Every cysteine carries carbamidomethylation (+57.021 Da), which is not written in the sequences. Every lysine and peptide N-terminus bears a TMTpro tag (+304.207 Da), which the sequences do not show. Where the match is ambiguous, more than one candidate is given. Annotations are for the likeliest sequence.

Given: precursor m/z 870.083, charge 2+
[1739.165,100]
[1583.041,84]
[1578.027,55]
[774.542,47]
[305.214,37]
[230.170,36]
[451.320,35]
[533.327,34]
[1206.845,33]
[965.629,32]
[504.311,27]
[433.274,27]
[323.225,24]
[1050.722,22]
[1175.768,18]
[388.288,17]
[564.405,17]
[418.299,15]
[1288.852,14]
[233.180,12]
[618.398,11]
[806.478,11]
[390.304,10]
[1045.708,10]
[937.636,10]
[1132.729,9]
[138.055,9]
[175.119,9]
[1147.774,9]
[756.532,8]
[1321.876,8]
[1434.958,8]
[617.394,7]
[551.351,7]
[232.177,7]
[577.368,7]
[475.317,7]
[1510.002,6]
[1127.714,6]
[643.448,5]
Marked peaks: 451.32: y1 +K; 564.41: y2 +L; 774.54: y4 +PI; 1206.85: y5 +K; 1321.88: y6 +D; 418.30: b1 +I; 533.33: b2 +D; 965.63: b3 +K; 1175.77: b5 +PI; 1288.85: b6 +L; 756.53: y4-H2O; 390.30: a1; 937.64: a3; 1147.77: a5; 1739.17: precursor; 643.45: internal KPI; 305.21: tag ion
Call: IDKPILK, low or LDKPLLK, low
Mass alone cannot separate the I and L versions.

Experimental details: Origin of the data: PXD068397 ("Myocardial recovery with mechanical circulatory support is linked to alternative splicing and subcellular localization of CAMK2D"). Sample species: Homo sapiens. Digest: trypsin. Acquired on Q Exactive HF-X. Where isotope peaks gave a fragment's charge, it was converted to its singly charged m/z.